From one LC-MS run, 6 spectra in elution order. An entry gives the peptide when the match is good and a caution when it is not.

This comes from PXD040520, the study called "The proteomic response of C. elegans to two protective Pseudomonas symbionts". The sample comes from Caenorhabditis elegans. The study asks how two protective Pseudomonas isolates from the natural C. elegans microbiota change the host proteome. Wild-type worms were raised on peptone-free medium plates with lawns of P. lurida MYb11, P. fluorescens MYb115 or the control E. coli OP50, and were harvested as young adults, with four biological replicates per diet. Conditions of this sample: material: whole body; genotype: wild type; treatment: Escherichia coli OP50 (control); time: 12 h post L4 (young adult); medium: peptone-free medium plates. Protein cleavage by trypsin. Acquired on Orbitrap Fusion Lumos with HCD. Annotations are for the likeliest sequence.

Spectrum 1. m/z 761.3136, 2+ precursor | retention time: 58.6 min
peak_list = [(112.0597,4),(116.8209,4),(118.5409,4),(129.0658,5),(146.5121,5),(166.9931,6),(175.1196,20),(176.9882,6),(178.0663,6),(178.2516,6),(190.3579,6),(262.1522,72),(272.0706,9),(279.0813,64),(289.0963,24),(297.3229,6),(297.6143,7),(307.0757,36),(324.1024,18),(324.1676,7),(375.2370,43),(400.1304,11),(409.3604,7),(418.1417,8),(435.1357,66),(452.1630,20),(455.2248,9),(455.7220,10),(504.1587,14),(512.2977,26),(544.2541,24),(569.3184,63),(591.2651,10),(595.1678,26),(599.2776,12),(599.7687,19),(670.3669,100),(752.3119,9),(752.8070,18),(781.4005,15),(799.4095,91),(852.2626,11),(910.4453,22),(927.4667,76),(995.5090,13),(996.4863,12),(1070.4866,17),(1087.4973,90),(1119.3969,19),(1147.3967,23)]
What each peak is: 175.1196 (y(1)), 262.1522 (y(2)), 375.2370 (y(3)), 512.2977 (y(4)), 569.3184 (y(5)), 670.3669 (y(6)), 799.4095 (y(7)), 927.4667 (y(8)), 1087.4973 (y(9)), 544.2541 (y(9)++), 307.0757 (b(2)), 435.1357 (b(3)), 595.1678 (b(4)), 852.2626 (b(6)), 1147.3967 (b(9)), 781.4005 (y(7)-H2O), 910.4453 (y(8)-NH3), 455.7220 (y(8)-NH3++), 599.2776 (y(10)-H2O++), 599.7687 (y(10)-NH3++), 279.0813 (a(2)), 1119.3969 (a(9)), 752.3119 (precursor-H2O++), 752.8070 (precursor-NH3++), 289.0963 (int. QC[Carbamidomethyl]), 400.1304 (int. C[Carbamidomethyl]QE-H2O), 418.1417 (int. C[Carbamidomethyl]QE), 452.1630 (int. YQC[Carbamidomethyl])
Putative peptide: C[Pyro-carbamidomethyl]YQC[Carbamidomethyl]QETGHISR
Assignment confidence: likely
Not ruled out: none

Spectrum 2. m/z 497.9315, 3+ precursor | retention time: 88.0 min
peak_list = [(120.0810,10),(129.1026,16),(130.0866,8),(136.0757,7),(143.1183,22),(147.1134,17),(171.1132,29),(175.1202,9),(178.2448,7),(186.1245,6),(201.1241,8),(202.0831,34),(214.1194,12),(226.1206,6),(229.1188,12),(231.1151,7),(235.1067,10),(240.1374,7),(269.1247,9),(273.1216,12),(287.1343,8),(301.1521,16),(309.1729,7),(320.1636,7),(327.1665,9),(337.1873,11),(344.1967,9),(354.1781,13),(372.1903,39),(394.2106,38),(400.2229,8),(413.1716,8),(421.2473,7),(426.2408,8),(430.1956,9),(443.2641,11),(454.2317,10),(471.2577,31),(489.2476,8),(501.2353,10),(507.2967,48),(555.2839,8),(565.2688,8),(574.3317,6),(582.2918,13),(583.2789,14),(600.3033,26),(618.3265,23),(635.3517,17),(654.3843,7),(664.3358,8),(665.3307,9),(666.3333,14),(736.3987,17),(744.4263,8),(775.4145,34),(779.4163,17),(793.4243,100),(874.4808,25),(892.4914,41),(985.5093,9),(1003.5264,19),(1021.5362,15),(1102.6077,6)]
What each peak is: 147.1134 (y(1)), 337.1873 (y(2)), 394.2106 (y(3)), 507.2967 (y(4)), 635.3517 (y(5)), 736.3987 (y(6)), 793.4243 (y(7)), 892.4914 (y(8)), 1021.5362 (y(9)), 171.1132 (b(2)), 372.1903 (b(4)), 471.2577 (b(5)), 600.3033 (b(6)), 985.5093 (b(10)), 129.1026 (y(1)-H2O), 130.0866 (y(1)-NH3), 320.1636 (y(2)-NH3), 618.3265 (y(5)-NH3), 775.4145 (y(7)-H2O), 874.4808 (y(8)-H2O), 1003.5264 (y(9)-H2O), 1102.6077 (y(10)-H2O), 240.1374 (b(3)-H2O), 354.1781 (b(4)-H2O), 454.2317 (b(5)-NH3), 582.2918 (b(6)-H2O), 583.2789 (b(6)-NH3), 143.1183 (a(2)), 344.1967 (a(4)), 443.2641 (a(5)), 186.1245 (int. NV-CO), 201.1241 (int. VE-CO), 202.0831 (int. SN), 214.1194 (int. NV), 229.1188 (int. VE), 269.1247 (int. GTQ-H2O), 273.1216 (int. ASN), 287.1343 (int. GTQ), 301.1521 (int. SNV), 400.2229 (int. GTQL), 430.1956 (int. SNVE), 489.2476 (int. QLGW[Trp->Kynurenin])
Putative peptide: VASNVEVGTQLGW[Trp->Kynurenin]K
Assignment confidence: probable
Not ruled out: none
Formula: C65H106N18O22
From protein: Probable voltage-dependent anion-selective channel (vdac-1, Q21752)
Protein's organism: Caenorhabditis elegans
Order not shown by the fragments: V1-A2, S3-N4

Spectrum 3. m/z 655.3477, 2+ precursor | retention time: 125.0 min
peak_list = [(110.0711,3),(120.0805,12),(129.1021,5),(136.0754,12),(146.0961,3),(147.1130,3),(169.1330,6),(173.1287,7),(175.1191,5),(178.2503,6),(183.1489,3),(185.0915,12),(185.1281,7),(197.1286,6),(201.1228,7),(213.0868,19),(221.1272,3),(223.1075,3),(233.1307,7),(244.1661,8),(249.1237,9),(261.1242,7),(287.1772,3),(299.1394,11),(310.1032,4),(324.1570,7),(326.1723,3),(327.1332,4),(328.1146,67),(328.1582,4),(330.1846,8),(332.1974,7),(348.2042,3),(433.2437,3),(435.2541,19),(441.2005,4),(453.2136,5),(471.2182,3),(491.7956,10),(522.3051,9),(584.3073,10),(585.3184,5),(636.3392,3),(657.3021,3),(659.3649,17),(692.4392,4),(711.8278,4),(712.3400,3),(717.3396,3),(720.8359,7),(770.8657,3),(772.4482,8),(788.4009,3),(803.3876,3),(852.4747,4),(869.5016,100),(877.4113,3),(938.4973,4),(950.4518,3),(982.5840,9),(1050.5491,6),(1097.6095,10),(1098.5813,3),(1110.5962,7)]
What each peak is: 175.1191 (y(1)), 522.3051 (y(4)), 659.3649 (y(5)), 330.1846 (y(5)++), 772.4482 (y(6)), 869.5016 (y(7)), 435.2541 (y(7)++), 982.5840 (y(8)), 491.7956 (y(8)++), 1097.6095 (y(9)), 213.0868 (b(2)), 328.1146 (b(3)), 441.2005 (b(4)), 788.4009 (b(7)), 852.4747 (y(7)-NH3), 310.1032 (b(3)-H2O), 185.0915 (a(2)), 173.1287 (int. SI-CO), 201.1228 (int. SI), 326.1723 (int. DLP), 348.2042 (int. PLH), 110.0711 (H immonium), 120.0805 (F immonium)
Putative peptide: [Delta:H(2)C(2)]-DADLPLHFSIR
Assignment confidence: likely
Not ruled out: none

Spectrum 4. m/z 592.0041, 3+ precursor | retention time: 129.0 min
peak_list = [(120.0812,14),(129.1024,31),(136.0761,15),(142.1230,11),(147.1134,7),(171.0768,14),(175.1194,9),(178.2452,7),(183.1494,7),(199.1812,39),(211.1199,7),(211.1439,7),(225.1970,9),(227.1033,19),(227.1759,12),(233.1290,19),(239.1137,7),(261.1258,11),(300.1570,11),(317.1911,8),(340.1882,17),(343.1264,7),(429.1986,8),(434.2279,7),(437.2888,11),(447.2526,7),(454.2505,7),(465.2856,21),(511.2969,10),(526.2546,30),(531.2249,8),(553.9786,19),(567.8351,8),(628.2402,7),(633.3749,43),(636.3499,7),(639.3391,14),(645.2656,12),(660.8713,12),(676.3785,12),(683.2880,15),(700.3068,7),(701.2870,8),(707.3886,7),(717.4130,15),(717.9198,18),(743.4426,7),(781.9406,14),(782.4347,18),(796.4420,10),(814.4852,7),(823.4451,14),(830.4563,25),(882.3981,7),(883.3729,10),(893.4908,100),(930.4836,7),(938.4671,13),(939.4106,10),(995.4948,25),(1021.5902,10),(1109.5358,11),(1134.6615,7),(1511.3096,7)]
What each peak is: 175.1194 (y(1)), 633.3749 (y(5)), 317.1911 (y(5)++), 796.4420 (y(6)), 893.4908 (y(7)), 447.2526 (y(7)++), 1021.5902 (y(8)), 511.2969 (y(8)++), 1134.6615 (y(9)), 567.8351 (y(9)++), 660.8713 (y(11)++), 717.4130 (y(12)++), 781.9406 (y(13)++), 830.4563 (y(14)++), 553.9786 (y(14)+++), 211.1439 (b(2)), 340.1882 (b(3)), 639.3391 (b(6)), 183.1494 (a(2)), 300.1570 (int. LAD), 429.1986 (int. ELAD), 526.2546 (int. PELAD), 120.0812 (F immonium), 136.0761 (Y immonium), 717.9198 (y(12)++ isotope)
Putative peptide: IPELADIKPYPFLTR with an M+1 precursor
Assignment confidence: confident
Not ruled out: none
Formula: C85H133N19O22
From protein: Acyl-coenzyme A oxidase acox-1.2 (acox-1.2, O62137)
Protein's organism: Caenorhabditis elegans
Order not shown by the fragments: A5-D6, P11-T14

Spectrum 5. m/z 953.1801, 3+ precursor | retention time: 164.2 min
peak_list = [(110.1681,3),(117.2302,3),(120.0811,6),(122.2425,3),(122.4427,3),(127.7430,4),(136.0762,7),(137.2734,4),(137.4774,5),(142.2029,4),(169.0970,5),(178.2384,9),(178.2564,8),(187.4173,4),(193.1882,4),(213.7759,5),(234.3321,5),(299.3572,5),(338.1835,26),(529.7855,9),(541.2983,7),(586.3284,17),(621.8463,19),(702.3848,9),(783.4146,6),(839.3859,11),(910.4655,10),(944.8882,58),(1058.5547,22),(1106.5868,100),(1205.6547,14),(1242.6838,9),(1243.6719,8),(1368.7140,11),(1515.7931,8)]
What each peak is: 338.1835 (y(2)), 910.4655 (y(8)), 1106.5868 (y(10)), 1205.6547 (y(11)), 1368.7140 (y(12)), 1515.7931 (y(13)), 702.3848 (b(7)), 1058.5547 (b(11)), 1242.6838 (b(13)), 169.0970 (int. PA), 541.2983 (int. PVTSGV), 120.0811 (F immonium), 136.0762 (Y immonium)
Putative peptide: IGGLM[Oxidation]TISTPAIAVFYVPVTSGVIDYR with an M+1 precursor
Assignment confidence: probable
Not ruled out: none
Formula: C132H210N30O38S
From protein: Nidogen (nid-1, Q93791)
Protein's organism: Caenorhabditis elegans
Order not shown by the fragments: I1-I7, S8-A11, I12-A13, P18-V19, T20-D25, Y26-R27

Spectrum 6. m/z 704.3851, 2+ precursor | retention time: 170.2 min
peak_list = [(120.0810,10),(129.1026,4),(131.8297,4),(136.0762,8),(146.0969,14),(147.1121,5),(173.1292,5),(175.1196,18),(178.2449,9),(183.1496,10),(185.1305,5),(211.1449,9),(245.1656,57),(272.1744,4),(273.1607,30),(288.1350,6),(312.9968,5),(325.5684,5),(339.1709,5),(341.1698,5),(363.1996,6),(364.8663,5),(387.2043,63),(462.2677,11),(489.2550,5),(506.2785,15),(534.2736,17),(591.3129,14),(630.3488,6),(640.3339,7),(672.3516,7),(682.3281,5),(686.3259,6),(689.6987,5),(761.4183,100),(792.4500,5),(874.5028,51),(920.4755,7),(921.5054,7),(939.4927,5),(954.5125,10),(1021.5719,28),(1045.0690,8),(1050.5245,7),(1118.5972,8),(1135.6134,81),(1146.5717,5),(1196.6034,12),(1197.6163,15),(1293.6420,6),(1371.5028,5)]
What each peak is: 175.1196 (y(1)), 363.1996 (y(3)), 462.2677 (y(4)), 591.3129 (y(5)), 761.4183 (y(7)), 874.5028 (y(8)), 1021.5719 (y(9)), 1135.6134 (y(10)), 273.1607 (b(2)), 387.2043 (b(3)), 534.2736 (b(4)), 1118.5972 (y(10)-NH3), 245.1656 (a(2)), 506.2785 (a(4)), 120.0810 (F immonium)
Putative peptide: [Delta:H(2)C(2)]-VFNFLGLEVSTR
Assignment confidence: likely
Not ruled out: none